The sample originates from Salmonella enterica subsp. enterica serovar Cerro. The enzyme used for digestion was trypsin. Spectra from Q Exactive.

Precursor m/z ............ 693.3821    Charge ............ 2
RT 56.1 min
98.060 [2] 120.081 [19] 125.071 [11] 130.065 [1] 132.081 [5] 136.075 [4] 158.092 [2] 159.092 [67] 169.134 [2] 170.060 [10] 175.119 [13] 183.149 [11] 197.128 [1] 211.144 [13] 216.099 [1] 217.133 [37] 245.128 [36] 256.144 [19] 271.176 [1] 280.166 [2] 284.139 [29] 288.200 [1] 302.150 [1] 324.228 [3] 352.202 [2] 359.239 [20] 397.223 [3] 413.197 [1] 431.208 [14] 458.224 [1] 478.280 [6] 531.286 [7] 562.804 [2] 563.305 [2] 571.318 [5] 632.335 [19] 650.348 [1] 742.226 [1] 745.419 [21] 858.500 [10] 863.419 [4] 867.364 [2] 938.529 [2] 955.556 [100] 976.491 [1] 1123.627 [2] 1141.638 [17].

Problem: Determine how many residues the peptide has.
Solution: 12 residues long.

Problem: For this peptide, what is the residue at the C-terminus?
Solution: Arginine (R)

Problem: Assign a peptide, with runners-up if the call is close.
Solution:
#1 FPWPLLTGDALR (0.99)

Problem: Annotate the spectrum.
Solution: 120.081 imm F | 158.092 y1-NH3 | 159.092 imm W | 175.119 y1 | 183.149 internal PL-CO | 211.144 internal PL | 217.133 a2 | 245.128 b2 | 256.144 internal PW-CO | 271.176 y2-NH3 | 284.139 internal PW | 288.200 y2 | 324.228 internal PLL | 359.239 y3 | 397.223 internal WPL | 413.197 b3-H2O | 431.208 b3 | 478.280 y9²⁺ | 531.286 y5 | 562.804 y10-NH3²⁺ | 563.305 y10-NH3²⁺ 13C | 571.318 y10²⁺ | 632.335 y6 | 745.419 y7 | 858.500 y8 | 938.529 y9-NH3 | 955.556 y9 | 1123.627 y10-H2O | 1141.638 y10